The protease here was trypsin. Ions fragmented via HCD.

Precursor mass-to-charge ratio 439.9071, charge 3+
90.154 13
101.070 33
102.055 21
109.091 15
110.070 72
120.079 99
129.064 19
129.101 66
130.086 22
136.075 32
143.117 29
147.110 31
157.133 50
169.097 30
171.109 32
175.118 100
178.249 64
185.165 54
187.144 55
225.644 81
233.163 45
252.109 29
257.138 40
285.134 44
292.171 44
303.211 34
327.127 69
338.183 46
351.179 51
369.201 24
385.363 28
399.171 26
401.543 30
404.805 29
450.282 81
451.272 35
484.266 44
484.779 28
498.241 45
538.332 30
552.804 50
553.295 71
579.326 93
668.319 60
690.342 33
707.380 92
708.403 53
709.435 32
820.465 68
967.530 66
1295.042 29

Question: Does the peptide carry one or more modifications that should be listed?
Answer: No, nothing to report.

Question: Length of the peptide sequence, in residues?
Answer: Number of residues: 10.

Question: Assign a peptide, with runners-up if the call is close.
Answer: VNHFIQEFKR, confident

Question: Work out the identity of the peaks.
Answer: 175.118 [y1], 303.211 [y2], 450.282 [y3], 225.644 [y3(2+)], 579.326 [y4], 707.380 [y5], 820.465 [y6], 967.530 [y7], 484.266 [y7(2+)], 552.804 [y8(2+)], 351.179 [b3], 498.241 [b4], 252.109 [int. NH], 257.138 [int. HF-28], 285.134 [int. HF], 101.070 [Imm-Q], 102.055 [Imm-E], 110.070 [Imm-H], 120.079 [Imm-F]

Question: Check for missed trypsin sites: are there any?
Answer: Missed cleavage count: 1; located after K9.

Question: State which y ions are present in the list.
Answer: y1, y2, y3, y4, y5, y6, y7 and y8.